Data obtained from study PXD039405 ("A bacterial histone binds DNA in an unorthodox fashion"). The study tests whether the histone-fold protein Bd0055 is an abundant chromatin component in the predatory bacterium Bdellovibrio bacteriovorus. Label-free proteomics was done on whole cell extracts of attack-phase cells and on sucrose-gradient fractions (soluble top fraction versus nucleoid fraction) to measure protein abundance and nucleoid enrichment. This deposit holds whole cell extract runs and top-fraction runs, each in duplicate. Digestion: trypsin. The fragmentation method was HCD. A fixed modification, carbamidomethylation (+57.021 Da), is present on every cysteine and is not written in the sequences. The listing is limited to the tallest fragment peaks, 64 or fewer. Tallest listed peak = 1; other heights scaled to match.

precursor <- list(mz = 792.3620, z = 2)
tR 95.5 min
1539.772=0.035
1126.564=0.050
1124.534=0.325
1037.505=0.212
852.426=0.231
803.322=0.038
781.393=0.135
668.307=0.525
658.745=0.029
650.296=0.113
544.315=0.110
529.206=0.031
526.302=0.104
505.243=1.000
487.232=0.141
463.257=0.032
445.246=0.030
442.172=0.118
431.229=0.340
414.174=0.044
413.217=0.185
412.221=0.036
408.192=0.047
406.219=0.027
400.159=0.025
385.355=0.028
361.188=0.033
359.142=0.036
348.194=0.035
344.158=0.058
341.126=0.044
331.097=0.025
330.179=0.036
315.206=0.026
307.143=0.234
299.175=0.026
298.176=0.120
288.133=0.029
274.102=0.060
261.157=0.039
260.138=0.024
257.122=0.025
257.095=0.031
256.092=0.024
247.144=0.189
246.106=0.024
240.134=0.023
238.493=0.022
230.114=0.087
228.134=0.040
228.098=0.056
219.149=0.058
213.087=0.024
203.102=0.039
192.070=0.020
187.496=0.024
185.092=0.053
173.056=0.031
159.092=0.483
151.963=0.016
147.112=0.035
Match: DGTWSGQAIYPTCK (almost certain, 99%)
PTMs: only the fixed ones
Elemental formula: C69H102N18O23S
Calculated monoisotopic mass: 1582.7086 Da
Intensity explained: 65%
Bonds covered: 11 of 13
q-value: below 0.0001
Organism: Bdellovibrio bacteriovorus
Observed mass: 1582.709 Da
Assigned peaks:
- 147.112: y1
- 307.143: y2
- 408.192: y3
- 505.243: y4
- 668.307: y5
- 781.393: y6
- 852.426: y7
- 1037.505: y9
- 1124.534: y10
- 173.056: b2
- 274.102: b3
- 803.322: b8
- 487.232: y4-H2O
- 650.296: y5-H2O
- 256.092: b3-H2O
- 442.172: b4-H2O
- 529.206: b5-H2O
- 246.106: a3
- 257.122: internal GQA
- 260.138: internal TW-CO
- 288.133: internal TW
- 344.158: internal SGQA
- 445.246: internal AIYP
- 159.092: imm(W)